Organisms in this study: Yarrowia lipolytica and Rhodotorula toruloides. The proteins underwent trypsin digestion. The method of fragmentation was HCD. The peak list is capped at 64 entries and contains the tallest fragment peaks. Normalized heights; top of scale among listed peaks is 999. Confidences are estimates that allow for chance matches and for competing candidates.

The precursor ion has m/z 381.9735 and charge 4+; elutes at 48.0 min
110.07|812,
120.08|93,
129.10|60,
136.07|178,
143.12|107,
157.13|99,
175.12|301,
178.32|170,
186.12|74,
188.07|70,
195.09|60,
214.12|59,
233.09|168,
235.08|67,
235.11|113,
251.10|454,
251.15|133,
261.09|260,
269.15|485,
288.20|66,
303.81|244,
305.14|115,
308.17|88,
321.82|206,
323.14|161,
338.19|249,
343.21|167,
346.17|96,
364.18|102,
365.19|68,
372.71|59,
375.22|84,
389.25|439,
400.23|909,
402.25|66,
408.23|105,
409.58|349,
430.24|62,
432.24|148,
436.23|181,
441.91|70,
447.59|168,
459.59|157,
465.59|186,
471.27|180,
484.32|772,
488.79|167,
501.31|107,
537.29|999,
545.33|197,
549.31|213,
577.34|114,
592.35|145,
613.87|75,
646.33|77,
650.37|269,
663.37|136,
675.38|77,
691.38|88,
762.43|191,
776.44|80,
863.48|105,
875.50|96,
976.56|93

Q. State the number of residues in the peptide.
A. 14 amino acid residues.

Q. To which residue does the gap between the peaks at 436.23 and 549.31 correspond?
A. The gap equals 113.08 and corresponds to leucine or isoleucine (L/I), which has a residue mass of 113.08.

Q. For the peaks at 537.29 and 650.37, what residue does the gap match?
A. Delta = 113.08; match: leucine or isoleucine (L/I) (residue mass 113.08).

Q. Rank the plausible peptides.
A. LANHLINVLHGPAR
ID confidence: secure, 99%

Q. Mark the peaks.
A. imm H 110.07, a2 157.13, y1 175.12, int HG 195.09, int HL 251.15, y5++ 269.15, int LHG 308.17, int ANH 323.14, y3 343.21, int NHL 365.19, y7++ 375.22, y4 400.23, a4 408.23, y11+++ 409.58, y8++ 432.24, b4 436.23, y12+++ 447.59, y13+++ 471.27, y9++ 488.79, y5 537.29, y10++ 545.33, b5 549.31, y11++ 613.87, y6 650.37, b7 776.44, y8 863.48, b8 875.50, y9 976.56